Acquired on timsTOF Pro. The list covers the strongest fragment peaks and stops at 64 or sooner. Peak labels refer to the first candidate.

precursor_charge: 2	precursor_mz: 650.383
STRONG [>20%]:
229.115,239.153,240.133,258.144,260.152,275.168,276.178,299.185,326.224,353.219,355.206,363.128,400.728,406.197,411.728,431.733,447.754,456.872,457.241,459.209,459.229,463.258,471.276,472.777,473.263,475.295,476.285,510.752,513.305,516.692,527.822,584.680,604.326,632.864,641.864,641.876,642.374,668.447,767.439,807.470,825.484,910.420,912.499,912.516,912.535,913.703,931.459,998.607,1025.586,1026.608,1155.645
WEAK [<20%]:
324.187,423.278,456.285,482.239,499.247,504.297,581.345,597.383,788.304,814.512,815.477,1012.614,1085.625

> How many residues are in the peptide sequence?
11 residues.

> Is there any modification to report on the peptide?
Nope.

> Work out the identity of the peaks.
m/z 275.17: y2
m/z 475.30: y4
m/z 604.33: y5
m/z 229.12: b2
m/z 597.38: b5
m/z 299.19: b5++
m/z 825.48: b7
m/z 912.52: b8
m/z 1025.59: b9
m/z 513.31: b9++
m/z 258.14: y2-NH3
m/z 471.28: y8-NH3++
m/z 527.82: y9-NH3++
m/z 324.19: b3-H2O
m/z 807.47: b7-H2O
m/z 447.75: b8-H2O++
m/z 504.30: b9-H2O++
m/z 641.88: precursor-NH3++

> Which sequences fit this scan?
1. EVLRVVESLQK - confident

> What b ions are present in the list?
b2, b5, b7, b8 and b9.

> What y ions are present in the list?
y2, y4 and y5.

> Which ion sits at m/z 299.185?
The annotation at m/z 299.185 is b5++, which stands for the first 5 residues (EVLRV), charge 2+.